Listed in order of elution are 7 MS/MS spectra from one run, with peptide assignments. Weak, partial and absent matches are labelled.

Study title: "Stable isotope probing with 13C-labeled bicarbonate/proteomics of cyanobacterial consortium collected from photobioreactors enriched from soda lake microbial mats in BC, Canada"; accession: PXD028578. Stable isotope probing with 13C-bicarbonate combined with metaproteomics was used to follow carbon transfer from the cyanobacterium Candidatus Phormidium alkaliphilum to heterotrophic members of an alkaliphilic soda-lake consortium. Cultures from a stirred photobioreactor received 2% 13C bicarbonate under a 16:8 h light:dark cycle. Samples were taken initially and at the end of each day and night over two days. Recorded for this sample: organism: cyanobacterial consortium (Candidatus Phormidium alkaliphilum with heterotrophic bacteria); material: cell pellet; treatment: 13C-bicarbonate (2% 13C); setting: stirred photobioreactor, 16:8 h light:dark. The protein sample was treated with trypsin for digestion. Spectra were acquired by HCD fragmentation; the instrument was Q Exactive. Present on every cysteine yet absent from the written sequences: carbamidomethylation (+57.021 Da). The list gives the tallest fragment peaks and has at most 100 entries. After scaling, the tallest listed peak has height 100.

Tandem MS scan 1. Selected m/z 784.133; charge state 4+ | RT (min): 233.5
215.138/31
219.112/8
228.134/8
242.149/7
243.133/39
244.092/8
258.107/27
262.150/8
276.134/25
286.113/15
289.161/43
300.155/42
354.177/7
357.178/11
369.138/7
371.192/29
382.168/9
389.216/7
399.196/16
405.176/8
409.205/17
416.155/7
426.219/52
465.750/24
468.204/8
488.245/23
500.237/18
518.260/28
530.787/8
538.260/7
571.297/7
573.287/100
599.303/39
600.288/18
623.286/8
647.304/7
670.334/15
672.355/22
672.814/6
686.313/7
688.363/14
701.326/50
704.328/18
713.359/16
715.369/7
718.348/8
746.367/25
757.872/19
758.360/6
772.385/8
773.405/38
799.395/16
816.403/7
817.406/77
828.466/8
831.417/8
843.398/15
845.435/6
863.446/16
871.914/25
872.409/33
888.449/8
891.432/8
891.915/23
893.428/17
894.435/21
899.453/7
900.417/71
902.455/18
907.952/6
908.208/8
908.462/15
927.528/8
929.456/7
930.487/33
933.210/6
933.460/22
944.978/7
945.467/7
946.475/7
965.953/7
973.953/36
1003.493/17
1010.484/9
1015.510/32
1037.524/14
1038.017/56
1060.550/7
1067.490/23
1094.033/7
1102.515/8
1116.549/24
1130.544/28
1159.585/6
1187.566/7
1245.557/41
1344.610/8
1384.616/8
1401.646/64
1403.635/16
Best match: unassigned

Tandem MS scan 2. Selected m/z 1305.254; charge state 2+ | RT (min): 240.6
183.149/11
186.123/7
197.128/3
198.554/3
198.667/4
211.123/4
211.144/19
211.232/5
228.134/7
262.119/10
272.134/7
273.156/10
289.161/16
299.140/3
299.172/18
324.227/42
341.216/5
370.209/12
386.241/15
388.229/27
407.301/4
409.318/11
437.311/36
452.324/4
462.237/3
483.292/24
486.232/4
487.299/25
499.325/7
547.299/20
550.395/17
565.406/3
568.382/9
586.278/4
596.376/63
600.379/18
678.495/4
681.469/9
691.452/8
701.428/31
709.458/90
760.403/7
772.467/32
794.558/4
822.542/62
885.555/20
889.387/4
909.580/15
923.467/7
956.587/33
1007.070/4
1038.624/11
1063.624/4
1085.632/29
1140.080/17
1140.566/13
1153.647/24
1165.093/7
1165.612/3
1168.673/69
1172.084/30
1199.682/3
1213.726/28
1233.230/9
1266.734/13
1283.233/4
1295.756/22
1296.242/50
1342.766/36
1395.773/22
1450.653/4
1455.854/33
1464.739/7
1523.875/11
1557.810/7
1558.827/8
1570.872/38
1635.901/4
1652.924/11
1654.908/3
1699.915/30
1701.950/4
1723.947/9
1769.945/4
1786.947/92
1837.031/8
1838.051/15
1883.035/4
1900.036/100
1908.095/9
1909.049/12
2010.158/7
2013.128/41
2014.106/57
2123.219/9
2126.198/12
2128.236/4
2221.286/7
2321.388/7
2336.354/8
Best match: SGKPLLIISEDIEKEALATLVVNR selected as M+1 - 0.99
Chemical formula: C116H202N30O37; Backbone bonds with an ion: 20 of 23; Order not shown by the fragments: S1-K3, N23-R24
Assigned peaks:
289.161,y2
388.229,y3
487.299,y4
600.379,y5
701.428,y6
772.467,y7
885.555,y8
956.587,y9
1085.632,y10
1213.726,y11
1342.766,y12
1455.854,y13
1570.872,y14
1699.915,y15
1786.947,y16
1900.036,y17
2013.128,y18
1007.070,y18(2+)
2126.198,y19
1063.624,y19(2+)
2336.354,y21
1168.673,y21(2+)
273.156,b3
370.209,b4
483.292,b5
596.376,b6
709.458,b7
822.542,b8
909.580,b9
1038.624,b10
1153.647,b11
1266.734,b12
1395.773,b13
1523.875,b14
1652.924,b15
1723.947,b16
1837.031,b17
1908.095,b18
2221.286,b21
272.134,y2-NH3
1769.945,y16-NH3
1883.035,y17-NH3
691.452,b7-H2O
1635.901,b15-NH3
568.382,a6
681.469,a7
1295.756,parent-H2O(2+)
1296.242,parent-NH3(2+)
183.149,int PL-CO
186.123,int GK
211.144,int PL
324.227,int PLL
437.311,int PLLI
452.324,int KPLL
550.395,int PLLII

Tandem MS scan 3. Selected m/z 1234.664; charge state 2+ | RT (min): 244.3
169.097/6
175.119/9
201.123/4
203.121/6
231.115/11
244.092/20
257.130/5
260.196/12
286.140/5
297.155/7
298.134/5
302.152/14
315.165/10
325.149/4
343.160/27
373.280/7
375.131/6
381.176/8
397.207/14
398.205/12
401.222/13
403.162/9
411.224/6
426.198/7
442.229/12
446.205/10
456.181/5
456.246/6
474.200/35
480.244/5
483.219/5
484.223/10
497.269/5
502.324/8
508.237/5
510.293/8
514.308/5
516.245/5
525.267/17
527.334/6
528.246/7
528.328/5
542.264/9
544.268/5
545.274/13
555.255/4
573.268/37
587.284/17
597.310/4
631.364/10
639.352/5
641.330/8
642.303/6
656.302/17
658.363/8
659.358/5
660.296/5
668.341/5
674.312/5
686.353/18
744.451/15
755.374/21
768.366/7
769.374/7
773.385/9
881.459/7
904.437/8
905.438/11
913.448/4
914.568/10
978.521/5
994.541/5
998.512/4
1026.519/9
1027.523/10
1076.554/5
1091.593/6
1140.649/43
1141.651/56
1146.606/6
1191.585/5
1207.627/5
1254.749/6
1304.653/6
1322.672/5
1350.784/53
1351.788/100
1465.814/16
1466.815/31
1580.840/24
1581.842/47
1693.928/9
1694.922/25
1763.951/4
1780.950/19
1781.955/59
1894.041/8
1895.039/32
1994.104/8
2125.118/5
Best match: GDAVMVLSLDDPLPEGILEEILK selected as M+2 - 0.99
Chemical formula: C110H184N24O37S; Backbone bonds with an ion: 15 of 22; Order not shown by the fragments: G1-A3, P12-L13, P14-I17, L22-K23
Assigned peaks:
260.196,y2
373.280,y3
502.324,y4
631.364,y5
744.451,y6
1140.649,y10
1350.784,y12
1465.814,y13
1580.840,y14
1693.928,y15
1780.950,y16
1894.041,y17
244.092,b3
343.160,b4
474.200,b5
573.268,b6
686.353,b7
773.385,b8
325.149,b4-H2O
555.255,b6-H2O
668.341,b7-H2O
755.374,b8-H2O
315.165,a4
446.205,a5
545.274,a6
286.140,int DAV
302.152,int AVM
397.207,int LPEG
401.222,int AVMV
510.293,int PEGIL
1141.651,y10 13C
1351.788,y12 13C
1466.815,y13 13C
1581.842,y14 13C
1694.922,y15 13C
1781.955,y16 13C
1895.039,y17 13C

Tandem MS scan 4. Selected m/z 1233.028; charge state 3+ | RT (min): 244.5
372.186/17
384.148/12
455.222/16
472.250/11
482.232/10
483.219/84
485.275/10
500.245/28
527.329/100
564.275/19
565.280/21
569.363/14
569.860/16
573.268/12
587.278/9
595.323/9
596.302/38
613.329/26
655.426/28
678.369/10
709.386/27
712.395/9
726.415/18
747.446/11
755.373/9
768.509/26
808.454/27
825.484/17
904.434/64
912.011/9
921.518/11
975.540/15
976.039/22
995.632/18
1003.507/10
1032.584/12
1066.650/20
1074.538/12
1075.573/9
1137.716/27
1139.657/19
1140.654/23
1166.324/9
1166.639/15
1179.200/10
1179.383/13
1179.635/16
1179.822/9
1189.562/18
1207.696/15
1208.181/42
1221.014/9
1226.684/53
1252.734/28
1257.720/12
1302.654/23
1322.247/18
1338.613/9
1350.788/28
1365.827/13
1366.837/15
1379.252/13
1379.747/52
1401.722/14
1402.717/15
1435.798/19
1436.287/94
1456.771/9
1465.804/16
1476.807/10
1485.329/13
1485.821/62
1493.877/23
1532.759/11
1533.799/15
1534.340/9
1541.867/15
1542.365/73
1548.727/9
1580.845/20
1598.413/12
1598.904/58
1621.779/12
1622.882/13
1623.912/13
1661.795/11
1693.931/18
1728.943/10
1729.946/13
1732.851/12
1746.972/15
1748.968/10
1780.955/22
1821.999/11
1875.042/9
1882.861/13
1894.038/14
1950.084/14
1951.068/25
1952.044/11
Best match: QASNVILVIDEVHTLIGAGAAEGAIDAANILKPALAR selected as M+2 - 0.90
Chemical formula: C163H276N46O51; Backbone bonds with an ion: 17 of 36; Order not shown by the fragments: Q1-V5, D10-V12, H13-I16, G17-A18, G19-A20, A21-E22, G23-A24, N29-I30, P33-R37
Assigned peaks:
527.329,y5
655.426,y6
768.509,y7
995.632,y9
1137.716,y11
569.363,y11(2+)
1252.734,y12
1365.827,y13
1493.877,y15
747.446,y15(2+)
1693.931,y17
1821.999,y19
1950.084,y21
975.540,y21(2+)
1207.696,y25(2+)
1379.252,y28(2+)
1435.798,y29(2+)
1485.329,y30(2+)
1541.867,y31(2+)
1598.413,y32(2+)
500.245,b5
613.329,b6
726.415,b7
825.484,b8
1746.972,y18-H2O
1875.042,y20-H2O
1476.807,y30-NH3(2+)
384.148,b4-NH3
482.232,b5-H2O
483.219,b5-NH3
595.323,b6-H2O
596.302,b6-NH3
709.386,b7-NH3
808.454,b8-NH3
1401.722,b13-NH3
1728.943,b16-NH3
472.250,a5
1226.684,parent-NH3(3+)
372.186,int ASNV
569.860,y11(2+) 13C
976.039,y21(2+) 13C
1366.837,y13 13C
1379.747,y28(2+) 13C
1402.717,b13-NH3 13C
1436.287,y29(2+) 13C
1485.821,y30(2+) 13C
1542.365,y31(2+) 13C
1598.904,y32(2+) 13C
1729.946,b16-NH3 13C

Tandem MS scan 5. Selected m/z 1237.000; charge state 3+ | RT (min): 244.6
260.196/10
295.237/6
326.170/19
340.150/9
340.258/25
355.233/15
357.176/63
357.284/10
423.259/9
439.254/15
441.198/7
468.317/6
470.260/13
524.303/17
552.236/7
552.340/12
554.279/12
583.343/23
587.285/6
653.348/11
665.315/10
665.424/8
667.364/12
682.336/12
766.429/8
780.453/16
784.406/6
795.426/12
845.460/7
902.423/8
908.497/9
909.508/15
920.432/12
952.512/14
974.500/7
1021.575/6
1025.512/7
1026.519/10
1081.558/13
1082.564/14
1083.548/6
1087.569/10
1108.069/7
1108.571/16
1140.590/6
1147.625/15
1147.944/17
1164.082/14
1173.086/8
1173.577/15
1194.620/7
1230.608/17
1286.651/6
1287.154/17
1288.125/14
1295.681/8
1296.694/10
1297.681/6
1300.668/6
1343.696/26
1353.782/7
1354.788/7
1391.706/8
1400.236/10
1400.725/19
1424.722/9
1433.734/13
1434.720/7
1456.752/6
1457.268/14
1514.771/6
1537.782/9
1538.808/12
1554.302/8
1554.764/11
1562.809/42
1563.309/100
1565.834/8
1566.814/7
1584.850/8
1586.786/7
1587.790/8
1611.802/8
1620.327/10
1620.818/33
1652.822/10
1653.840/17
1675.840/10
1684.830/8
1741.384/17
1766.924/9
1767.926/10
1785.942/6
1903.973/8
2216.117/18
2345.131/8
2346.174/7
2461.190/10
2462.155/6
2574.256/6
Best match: ILLQDPDLLLLDEPTN(+0.98)HLDLETIEWLETYLK selected as M+2 - 0.90
Chemical formula: C171H268N36O55; Backbone bonds with an ion: 21 of 30; Order not shown by the fragments: P6-D7, P14-L18, D19-L20, L30-K31
Assigned peaks:
260.196,y2
423.259,y3
524.303,y4
653.348,y5
766.429,y6
952.512,y7
1081.558,y8
1194.620,y9
1295.681,y10
1424.722,y11
1652.822,y13
2216.117,y18
1108.571,y18(2+)
2345.131,y19
1173.086,y19(2+)
1230.608,y20(2+)
1287.154,y21(2+)
1343.696,y22(2+)
1400.236,y23(2+)
1456.752,y24(2+)
1562.809,y26(2+)
1620.327,y27(2+)
340.258,b3
468.317,b4
583.343,b5
795.426,b7
908.497,b8
1021.575,b9
1164.082,y19-H2O(2+)
1391.706,y23-NH3(2+)
1554.302,y26-NH3(2+)
1611.802,y27-NH3(2+)
1675.840,y28-NH3(2+)
326.170,int PDL
355.233,int LLQ
357.176,int LQD
439.254,int PDLL
441.198,int DPDL
470.260,int LLQD
552.340,int PDLLL
665.424,int PDLLLL
909.508,b8 13C
1082.564,y8 13C
1296.694,y10 13C
1563.309,y26(2+) 13C
1620.818,y27(2+) 13C

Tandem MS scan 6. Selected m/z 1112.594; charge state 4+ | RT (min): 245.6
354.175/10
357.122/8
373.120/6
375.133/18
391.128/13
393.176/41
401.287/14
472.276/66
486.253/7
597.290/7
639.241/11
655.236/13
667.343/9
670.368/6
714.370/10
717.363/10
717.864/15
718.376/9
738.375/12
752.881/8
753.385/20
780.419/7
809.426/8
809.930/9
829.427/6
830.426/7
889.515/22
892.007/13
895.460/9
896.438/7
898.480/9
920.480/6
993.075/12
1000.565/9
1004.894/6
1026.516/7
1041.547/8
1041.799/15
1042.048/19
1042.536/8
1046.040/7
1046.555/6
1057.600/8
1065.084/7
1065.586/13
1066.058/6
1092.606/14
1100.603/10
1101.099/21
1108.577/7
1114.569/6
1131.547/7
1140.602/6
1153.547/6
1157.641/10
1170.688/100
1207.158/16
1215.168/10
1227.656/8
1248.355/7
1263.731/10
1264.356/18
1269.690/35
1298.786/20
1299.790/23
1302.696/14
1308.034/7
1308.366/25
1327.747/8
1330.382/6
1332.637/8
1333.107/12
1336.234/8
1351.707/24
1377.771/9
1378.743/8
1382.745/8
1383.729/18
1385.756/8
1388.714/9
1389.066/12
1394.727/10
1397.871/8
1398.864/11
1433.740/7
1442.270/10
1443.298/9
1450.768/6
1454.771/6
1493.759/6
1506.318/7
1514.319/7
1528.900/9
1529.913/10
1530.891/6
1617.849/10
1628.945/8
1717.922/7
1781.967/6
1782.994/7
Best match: TYQMDPANAIEAIKEVELDIAEGADIVM(+15.99)VKPALPYLDIIR selected as M+3 - 0.55; or TYQM(+15.99)DPANAIEAIKEVELDIAEGADIVMVKPALPYLDIIR selected as M+3 - 0.20; or TYQM(+15.99)DPAN(+0.98)AIEAIKEVELDIAEGADIVMVKPALPYLDIIR selected as M+2 - 0.15
Assigned peaks under the best match:
401.287,y3
889.515,y7
1170.688,y10
1298.786,y11
1000.565,y18(2+)
1065.084,y19(2+)
1100.603,y20(2+)
393.176,b3
639.241,b5
354.175,int PANA
375.133,int QMD
486.253,int KEVE
1065.586,y19(2+) 13C
1101.099,y20(2+) 13C
1299.790,y11 13C

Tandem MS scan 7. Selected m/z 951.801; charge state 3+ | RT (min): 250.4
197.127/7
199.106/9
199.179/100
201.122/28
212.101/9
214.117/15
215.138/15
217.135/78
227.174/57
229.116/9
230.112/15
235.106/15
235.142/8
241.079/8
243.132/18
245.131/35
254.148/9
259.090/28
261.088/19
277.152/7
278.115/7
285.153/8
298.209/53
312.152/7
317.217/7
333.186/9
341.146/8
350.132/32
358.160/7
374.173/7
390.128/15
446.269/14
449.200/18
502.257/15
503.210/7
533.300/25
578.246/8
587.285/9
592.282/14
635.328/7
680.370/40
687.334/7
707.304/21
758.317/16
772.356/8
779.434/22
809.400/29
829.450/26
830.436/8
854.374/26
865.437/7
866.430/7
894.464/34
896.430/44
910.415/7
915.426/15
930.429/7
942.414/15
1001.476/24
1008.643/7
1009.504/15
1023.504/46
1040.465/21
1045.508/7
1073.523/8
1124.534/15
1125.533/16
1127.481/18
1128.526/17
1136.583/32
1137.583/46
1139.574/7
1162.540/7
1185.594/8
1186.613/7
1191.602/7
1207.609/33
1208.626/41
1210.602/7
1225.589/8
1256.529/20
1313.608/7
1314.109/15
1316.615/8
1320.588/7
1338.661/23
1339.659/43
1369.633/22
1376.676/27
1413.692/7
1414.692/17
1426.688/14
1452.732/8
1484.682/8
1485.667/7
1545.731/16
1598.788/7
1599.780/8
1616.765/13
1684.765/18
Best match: LIALYDDNHISIDGSTDISFTEDVAK selected as M+1 - 0.90
Chemical formula: C125H194N30O46; Backbone bonds with an ion: 11 of 25; Order not shown by the fragments: L4-I10, S11-I12, G14-S15, F20-D23, V24-K26
Assigned peaks:
317.217,y3
809.400,y7
896.430,y8
1009.504,y9
1124.534,y10
1225.589,y11
1369.633,y13
1484.682,y14
1684.765,y16
1313.608,y24(2+)
227.174,b2
298.209,b3
201.122,y2-NH3
199.179,a2
1426.688,parent(2+)
1125.533,y10 13C
1314.109,y24(2+) 13C